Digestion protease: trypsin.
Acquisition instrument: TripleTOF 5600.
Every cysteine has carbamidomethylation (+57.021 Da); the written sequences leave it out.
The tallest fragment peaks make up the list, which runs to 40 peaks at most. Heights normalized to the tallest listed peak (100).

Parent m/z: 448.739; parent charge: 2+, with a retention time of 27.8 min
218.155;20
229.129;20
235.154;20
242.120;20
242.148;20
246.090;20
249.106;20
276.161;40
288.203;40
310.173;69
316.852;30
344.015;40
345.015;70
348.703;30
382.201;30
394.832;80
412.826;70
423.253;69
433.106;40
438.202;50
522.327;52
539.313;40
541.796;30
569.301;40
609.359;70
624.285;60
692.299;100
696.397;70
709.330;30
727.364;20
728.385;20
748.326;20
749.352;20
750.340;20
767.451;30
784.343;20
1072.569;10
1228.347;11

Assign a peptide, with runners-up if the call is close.
* EASSVLYK	firm

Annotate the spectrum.
310.17 is y2 | 348.70 is y6 2+ | 423.25 is y3 | 522.33 is y4 | 569.30 is b6-H2O | 609.36 is y5 | 696.40 is y6

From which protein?
trypsin (CFI, A0A8K9XLC9), residues 220 to 227.